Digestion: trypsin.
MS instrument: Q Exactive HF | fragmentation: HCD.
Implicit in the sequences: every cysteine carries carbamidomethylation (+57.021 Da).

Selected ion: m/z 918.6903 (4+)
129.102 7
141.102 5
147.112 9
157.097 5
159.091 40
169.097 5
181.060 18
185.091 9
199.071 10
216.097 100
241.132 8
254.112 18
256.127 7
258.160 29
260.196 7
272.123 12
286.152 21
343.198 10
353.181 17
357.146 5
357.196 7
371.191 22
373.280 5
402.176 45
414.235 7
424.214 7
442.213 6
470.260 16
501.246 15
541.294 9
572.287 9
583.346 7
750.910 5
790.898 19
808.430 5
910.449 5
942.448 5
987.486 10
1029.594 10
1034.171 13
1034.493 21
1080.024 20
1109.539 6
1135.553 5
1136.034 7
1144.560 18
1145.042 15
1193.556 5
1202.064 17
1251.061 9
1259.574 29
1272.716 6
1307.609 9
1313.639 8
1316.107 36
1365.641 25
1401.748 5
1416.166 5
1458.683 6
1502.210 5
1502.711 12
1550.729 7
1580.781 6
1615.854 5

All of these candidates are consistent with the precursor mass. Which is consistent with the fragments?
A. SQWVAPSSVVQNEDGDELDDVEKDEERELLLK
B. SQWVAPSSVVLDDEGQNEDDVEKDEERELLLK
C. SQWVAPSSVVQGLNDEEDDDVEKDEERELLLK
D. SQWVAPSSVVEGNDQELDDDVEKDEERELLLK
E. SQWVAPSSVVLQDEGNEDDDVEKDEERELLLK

Candidate B.

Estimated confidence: very strong
Fragment annotation:
y1 147.112
y2 260.196
y3 373.280
y8 1029.594
y10 1272.716
y11 1401.748
y12 2+ 750.910
y13 1615.854
y13 2+ 808.430
y16 2+ 987.486
y18 2+ 1080.024
y19 2+ 1144.560
y20 2+ 1202.064
y21 2+ 1259.574
y22 2+ 1316.107
y23 2+ 1365.641
y25 2+ 1458.683
y26 2+ 1502.210
y27 2+ 1550.729
y27 3+ 1034.171
b2 216.097
b3 402.176
b4 501.246
b5 572.287
y1-H2O 129.102
y19-H2O 2+ 1135.553
y19-NH3 2+ 1136.034
y20-NH3 2+ 1193.556
y21-NH3 2+ 1251.061
y22-NH3 2+ 1307.609
b2-NH3 199.071
internal-AP-CO 141.102
internal-PS-CO 157.097
internal-AP 169.097
internal-PS 185.091
internal-PSS-H2O 254.112
internal-APS 256.127
internal-WV-CO 258.160
internal-PSS 272.123
internal-WV 286.152
internal-PSSV 371.191
internal-PSSVV 470.260
internal-PSSVVL 583.346
imm(W) 159.091
y26 2+ isotope 1502.711